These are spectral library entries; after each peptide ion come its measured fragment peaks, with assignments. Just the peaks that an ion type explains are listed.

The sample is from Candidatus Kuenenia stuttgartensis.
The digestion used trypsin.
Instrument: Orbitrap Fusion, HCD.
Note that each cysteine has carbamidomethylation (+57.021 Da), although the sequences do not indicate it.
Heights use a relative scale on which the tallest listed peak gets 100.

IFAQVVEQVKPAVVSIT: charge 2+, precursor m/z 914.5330
peak 120.081 / 28 (imm(F))
peak 233.151 / 34 (y2)
peak 233.166 / 64 (a2)
peak 261.161 / 100 (b2)
peak 268.167 / 65 (internal PAV)
peak 299.173 / 30 (internal AQV)
peak 332.199 / 36 (b3)
peak 347.173 / 63 (internal FAQ)
peak 357.180 / 27 (internal VEQ)
peak 367.236 / 49 (internal PAVV)
peak 396.262 / 30 (internal VKPA)
peak 446.242 / 51 (internal FAQV)
peak 454.268 / 22 (internal PAVVS)
peak 456.248 / 35 (internal QVVE)
peak 460.258 / 58 (b4)
peak 531.332 / 25 (a5)
peak 559.326 / 81 (b5)
peak 658.396 / 46 (b6)
peak 686.412 / 30 (y7)
peak 787.440 / 31 (b7)
peak 814.507 / 61 (y8)
peak 1014.566 / 80 (b9)
peak 1170.680 / 41 (y11)
peak 1269.746 / 64 (y12)
peak 1409.821 / 22 (b13)
Confidence in the match: 99%